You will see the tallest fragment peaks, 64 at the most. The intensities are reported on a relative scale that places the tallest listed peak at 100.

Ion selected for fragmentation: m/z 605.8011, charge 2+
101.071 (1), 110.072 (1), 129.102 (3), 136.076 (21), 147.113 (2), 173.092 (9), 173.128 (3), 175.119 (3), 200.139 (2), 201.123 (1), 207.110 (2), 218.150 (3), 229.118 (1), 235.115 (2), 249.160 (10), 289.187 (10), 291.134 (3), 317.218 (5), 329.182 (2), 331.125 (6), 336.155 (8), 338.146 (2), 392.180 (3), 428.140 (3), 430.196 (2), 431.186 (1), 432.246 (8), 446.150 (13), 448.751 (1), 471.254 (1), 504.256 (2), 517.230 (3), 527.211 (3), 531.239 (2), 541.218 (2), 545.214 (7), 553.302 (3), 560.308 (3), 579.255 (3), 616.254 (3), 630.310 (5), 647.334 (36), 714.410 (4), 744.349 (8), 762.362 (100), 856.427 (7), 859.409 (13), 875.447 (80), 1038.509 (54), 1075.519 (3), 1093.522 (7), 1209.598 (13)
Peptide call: TAYLDSQDVAK, 99%
Organism: Chlamydomonas reinhardtii; Precursor neutral mass: 1209.588 Da; Order not fixed by the main ion series: T1-A2
Peaks accounted for: 762.362 y7, 875.447 y8, 1038.509 y9, 647.334 y6, 136.076 imm Y, 446.150 int DSQD, 173.092 b2, 336.155 b3, 744.349 y7-H2O, 432.246 y4, 331.125 int DSQ, 317.218 y3, 630.310 y6-NH3, 560.308 y5, 129.102 y1-H2O, 392.180 int YLD, 218.150 y2, 430.196 int SQDV, 147.113 y1, 200.139 y2-H2O, 101.071 imm Q, 229.118 int LD, 201.123 y2-NH3

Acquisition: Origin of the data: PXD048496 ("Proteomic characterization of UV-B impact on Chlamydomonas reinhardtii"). Taxonomy: Chlamydomonas reinhardtii. Conditions of this sample: material: cells, membrane-enriched pellet; treatment: control (UV-B blocked); time: 16 h; medium: High Salt Medium. The digestion used trypsin. Note that the instrument was Q Exactive HF.